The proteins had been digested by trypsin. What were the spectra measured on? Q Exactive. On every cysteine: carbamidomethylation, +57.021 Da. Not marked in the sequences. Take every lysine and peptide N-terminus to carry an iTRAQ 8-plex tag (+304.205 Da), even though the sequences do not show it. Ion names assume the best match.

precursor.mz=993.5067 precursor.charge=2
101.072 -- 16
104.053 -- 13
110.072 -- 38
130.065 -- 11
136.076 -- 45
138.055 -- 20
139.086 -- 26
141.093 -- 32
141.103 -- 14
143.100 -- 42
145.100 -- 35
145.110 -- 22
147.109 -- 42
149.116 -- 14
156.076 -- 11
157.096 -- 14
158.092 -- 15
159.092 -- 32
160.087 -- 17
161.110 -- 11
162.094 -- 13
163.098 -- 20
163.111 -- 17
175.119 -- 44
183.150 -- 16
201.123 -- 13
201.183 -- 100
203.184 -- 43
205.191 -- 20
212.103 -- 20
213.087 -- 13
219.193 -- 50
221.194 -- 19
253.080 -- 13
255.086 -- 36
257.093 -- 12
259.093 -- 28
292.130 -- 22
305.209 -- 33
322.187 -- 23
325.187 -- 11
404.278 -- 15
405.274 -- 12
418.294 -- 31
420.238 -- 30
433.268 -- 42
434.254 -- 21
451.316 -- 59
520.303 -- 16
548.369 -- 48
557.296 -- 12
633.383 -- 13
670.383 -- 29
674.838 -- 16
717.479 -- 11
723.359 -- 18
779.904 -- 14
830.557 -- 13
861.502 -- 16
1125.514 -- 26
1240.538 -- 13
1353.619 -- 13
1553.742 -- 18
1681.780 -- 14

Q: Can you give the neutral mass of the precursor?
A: Result 1984.999 Da; calc: (m/z − 1.00728) × 2.

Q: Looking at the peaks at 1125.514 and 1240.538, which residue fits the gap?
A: The residue matching the gap of 115.024 is aspartate (D), residue mass 115.027.

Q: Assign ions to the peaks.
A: 175.12 y1; 322.19 y2; 1125.51 y9; 1240.54 y10; 1353.62 y11; 1553.74 y13; 433.27 b1; 520.30 b2; 633.38 b3; 861.50 b5; 158.09 y1-NH3; 405.27 a1; 101.07 Imm-Q; 104.05 Imm-M; 159.09 Imm-W

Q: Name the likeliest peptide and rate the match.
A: {"QSLLDMAQTWGEFR": "near certain"}

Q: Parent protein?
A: Branched-chain-amino-acid aminotransferase, mitochondrial (BCAT2, O15382), residues 299 to 312.

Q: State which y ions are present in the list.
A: y1, y2, y9, y10, y11 and y13.

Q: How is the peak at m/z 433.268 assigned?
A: The signal at m/z 433.268 is annotated b1: the first residue (Q), charge 1+.

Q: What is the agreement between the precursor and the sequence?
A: m/z (calc) = 993.5065; error = +0.2 ppm.